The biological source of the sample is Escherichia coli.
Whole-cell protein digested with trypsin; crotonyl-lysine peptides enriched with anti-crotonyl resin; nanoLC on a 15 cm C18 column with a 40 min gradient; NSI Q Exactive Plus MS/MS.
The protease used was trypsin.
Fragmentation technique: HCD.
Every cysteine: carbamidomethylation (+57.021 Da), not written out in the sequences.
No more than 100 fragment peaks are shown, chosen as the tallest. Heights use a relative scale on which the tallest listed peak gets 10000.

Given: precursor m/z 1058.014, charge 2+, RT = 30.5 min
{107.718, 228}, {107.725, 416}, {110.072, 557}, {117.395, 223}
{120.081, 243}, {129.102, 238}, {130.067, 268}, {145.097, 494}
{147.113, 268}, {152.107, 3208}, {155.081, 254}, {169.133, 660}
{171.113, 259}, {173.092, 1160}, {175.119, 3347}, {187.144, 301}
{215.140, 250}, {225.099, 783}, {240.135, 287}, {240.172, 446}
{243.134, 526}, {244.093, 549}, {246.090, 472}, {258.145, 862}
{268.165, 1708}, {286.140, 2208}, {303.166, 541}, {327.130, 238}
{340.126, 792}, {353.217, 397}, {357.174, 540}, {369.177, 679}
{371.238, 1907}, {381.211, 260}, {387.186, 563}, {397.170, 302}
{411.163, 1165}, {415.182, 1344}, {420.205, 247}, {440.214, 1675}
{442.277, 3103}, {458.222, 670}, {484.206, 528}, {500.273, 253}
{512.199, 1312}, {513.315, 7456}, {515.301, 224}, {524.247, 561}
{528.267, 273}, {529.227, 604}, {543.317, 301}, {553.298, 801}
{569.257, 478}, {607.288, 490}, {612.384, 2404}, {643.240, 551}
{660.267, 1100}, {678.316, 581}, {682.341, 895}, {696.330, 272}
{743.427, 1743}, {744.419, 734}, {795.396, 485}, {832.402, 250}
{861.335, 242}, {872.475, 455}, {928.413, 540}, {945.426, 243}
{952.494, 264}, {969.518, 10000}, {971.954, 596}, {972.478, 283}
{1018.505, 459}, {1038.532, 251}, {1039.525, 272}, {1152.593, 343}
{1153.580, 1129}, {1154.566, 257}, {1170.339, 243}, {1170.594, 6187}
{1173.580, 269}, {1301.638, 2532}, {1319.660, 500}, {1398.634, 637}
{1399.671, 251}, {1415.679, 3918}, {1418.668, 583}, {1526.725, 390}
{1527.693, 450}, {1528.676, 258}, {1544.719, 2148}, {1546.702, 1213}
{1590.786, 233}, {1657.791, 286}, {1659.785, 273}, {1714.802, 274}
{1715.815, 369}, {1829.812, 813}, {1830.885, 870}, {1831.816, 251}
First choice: ATIDGLENMNSPEMVAAK(+68.03)R
Estimated confidence: very high
Elemental formula: C88H147N25O31S2
Matched intensity: 68%
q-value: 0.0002
Organism: Escherichia coli
Neutral mass: 2114.013 Da
Order not shown by the fragments: A1-T2, I3-G5, N10-S11
Matched peaks: y8 969.518, y4 513.315, y10 1170.594, y12 1415.679, y1 175.119, y3 442.277, y11 1301.638, y5 612.384, int(IDG) 286.140, y13 1544.719, y2 371.238, y6 743.427, b3-H2O 268.165, b5-H2O 440.214, int(DGLE) 415.182, b2 173.092, y10-NH3 1153.580, b7-H2O 682.341, b6-H2O 553.298, b5 458.222, y12-NH3 1398.634, int(TIDG) 387.186, int(EN) 244.093, int(LEN) 357.174, b9-NH3 928.413, int(LE) 243.134, a2 145.097, int(NM) 246.090, y7 872.475, y13-NH3 1527.693, y13-H2O 1526.725, y10-H2O 1152.593, int(TI-CO) 187.144, y14 1657.791, y9-NH3 1039.525, y8-NH3 952.494, int(GL) 171.113, b2-H2O 155.081, y9-H2O 1038.532, int(TI) 215.140, b9 945.426